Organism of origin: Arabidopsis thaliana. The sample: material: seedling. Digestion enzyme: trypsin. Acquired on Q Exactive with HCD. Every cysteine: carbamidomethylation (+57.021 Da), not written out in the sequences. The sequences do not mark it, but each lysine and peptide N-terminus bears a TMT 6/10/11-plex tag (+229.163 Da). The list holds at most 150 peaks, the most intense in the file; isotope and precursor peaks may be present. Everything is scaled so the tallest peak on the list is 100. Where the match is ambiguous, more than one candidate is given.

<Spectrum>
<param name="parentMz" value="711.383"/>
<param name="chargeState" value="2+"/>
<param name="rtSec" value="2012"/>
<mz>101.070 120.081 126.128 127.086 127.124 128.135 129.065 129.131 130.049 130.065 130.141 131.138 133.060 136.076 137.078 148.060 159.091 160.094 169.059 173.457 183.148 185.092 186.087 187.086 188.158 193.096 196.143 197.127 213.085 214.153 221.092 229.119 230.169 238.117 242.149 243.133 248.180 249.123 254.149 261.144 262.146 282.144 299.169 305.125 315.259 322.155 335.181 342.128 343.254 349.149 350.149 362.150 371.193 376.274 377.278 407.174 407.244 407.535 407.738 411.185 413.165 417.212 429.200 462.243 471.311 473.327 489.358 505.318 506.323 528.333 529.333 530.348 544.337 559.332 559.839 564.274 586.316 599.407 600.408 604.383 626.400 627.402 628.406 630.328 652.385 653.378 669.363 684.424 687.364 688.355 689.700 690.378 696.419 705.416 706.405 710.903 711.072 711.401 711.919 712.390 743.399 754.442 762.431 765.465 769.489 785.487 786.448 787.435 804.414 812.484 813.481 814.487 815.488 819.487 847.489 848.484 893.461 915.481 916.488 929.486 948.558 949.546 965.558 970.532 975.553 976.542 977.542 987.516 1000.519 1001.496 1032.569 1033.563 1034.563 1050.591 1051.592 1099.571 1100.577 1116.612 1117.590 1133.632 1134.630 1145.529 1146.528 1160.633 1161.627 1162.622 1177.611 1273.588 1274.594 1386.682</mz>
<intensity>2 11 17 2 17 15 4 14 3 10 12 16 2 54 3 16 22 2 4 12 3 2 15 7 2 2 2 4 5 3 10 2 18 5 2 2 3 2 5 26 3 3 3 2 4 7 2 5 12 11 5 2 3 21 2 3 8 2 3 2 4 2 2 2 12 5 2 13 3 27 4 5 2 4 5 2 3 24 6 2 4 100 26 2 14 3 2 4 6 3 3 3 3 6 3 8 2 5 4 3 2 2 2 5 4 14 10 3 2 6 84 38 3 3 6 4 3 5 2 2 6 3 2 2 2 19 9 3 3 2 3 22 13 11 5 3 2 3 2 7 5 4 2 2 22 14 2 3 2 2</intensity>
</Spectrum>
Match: IQGVWYGQLE, low / IQGVWYGQIE, low
Fragment matches for the first candidate: b4 at 627.402 | b5 at 813.481 | Imm-Y at 136.076 | b5 iso1 at 814.487 | b3 at 528.333 | y2 at 261.144 | b4 iso1 at 628.406 | a4 at 599.407 | b7 at 1033.563 | Imm-W at 159.091 | b8 at 1161.627 | b6 at 976.542 | intact tag at 230.169 | reporter at 126.128 | reporter at 127.124 | y1 at 148.060 | reporter at 131.138 | reporter at 128.135 | internal-QG at 186.087 | a5 at 785.487 | reporter at 129.131 | b8 iso1 at 1162.622 | b7 iso1 at 1034.563 | reporter at 130.141 | b1 at 343.254 | b2 at 471.311 | internal-YGQ at 349.149 | internal-YG at 221.092 | b6 iso1 at 977.542 | a8 at 1133.632 | internal-WY-CO at 322.155 | a4 iso1 at 600.408 | a8 iso1 at 1134.630 | internal-WY at 350.149 | b3 iso1 at 529.333 | a1 at 315.259 | y2 iso1 at 262.146 | Imm-Y iso1 at 137.078 | internal-GQL at 299.169 | y3-H2O at 371.193 | internal-QL-CO at 214.153 | y1-H2O at 130.049 | b5 iso2 at 815.488 | Imm-W iso1 at 160.094 | y4-NH3 at 429.200 | internal-YG-CO at 193.096 | Imm-Q at 101.070 | internal-QL at 242.149 | y2-H2O at 243.133